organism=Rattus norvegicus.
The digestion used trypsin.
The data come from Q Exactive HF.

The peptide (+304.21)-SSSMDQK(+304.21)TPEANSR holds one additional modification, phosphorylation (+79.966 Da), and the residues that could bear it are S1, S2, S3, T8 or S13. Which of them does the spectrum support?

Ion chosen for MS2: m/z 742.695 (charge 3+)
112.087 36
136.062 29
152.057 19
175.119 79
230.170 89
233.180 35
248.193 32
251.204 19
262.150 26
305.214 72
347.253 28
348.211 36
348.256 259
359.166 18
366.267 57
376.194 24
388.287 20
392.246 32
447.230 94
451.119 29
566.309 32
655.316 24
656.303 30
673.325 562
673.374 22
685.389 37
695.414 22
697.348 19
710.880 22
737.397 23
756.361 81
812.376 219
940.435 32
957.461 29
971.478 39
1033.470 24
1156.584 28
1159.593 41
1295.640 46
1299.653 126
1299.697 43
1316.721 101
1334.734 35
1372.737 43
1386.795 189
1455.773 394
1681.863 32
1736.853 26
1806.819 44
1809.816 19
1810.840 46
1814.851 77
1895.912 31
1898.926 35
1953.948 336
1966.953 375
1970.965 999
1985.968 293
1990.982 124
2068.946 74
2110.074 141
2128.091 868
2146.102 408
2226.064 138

Localized to T8: (+304.21)-SSSMDQK(+304.21)T(+79.97)PEANSR. Fits T8, not S3: b3 at 566.309, b5 at 812.376 and b7 at 1372.737. Ion evidence (y2 at 262.150, y4 at 447.230 and y6 at 673.325) fits T8, not S13. Placement on T8 fits b3 at 566.309, b5 at 812.376 and b7 at 1372.737; placement on S2 does not.

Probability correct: 99%
Interpreted peaks: 112.087 (imm. R-NH3); 175.119 (y1); 262.150 (y2); 305.214 (tag ion); 359.166 (y3-NH3); 376.194 (y3); 392.246 (b1); 447.230 (y4); 566.309 (b3); 655.316 (y6-H2O); 656.303 (y6-NH3); 673.325 (y6); 697.348 (b4); 756.361 (y7-H3PO4); 812.376 (b5); 940.435 (b6); 1316.721 (y9-H3PO4); 1372.737 (b7); 1455.773 (b8-H3PO4); 1681.863 (b10-H3PO4); 1736.853 (y13-H3PO4); 2226.064 (p)